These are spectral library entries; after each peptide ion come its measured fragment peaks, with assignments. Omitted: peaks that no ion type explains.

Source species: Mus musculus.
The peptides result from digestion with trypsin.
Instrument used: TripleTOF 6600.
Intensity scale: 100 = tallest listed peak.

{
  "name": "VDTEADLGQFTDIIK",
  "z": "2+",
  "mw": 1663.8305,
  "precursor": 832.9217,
  "mz_array": [129.103, 187.071, 215.108, 231.097, 286.142, 298.137, 316.156, 417.161, 427.188, 445.187, 516.221, 589.354, 613.245, 631.262, 726.322, 736.443, 744.344, 864.483, 904.490, 921.503, 929.432, 1034.573, 1132.561, 1149.608, 1202.682, 1220.655, 1349.694, 1405.642, 1450.749],
  "intensity_array": [3.5, 3.5, 5.2, 8.8, 5.2, 3.5, 9.0, 8.8, 10.5, 3.6, 10.5, 8.8, 14.0, 17.7, 10.6, 12.4, 5.3, 21.3, 3.5, 100.0, 5.2, 30.1, 3.5, 38.6, 3.5, 38.6, 10.5, 3.5, 5.2],
  "assignment": ["y1-H2O", "internal-AD", "b2", "internal-TE", "internal-DLG", "b3-H2O", "b3", "internal-DTEA", "b4-H2O", "b4", "b5", "y5", "b6-H2O", "b6", "b7-H2O", "y6", "b7", "y7", "y8-NH3", "y8", "b9", "y9", "y10-NH3", "y10", "y11-H2O", "y11", "y12", "b13", "y13"]
}
Confidence: 99%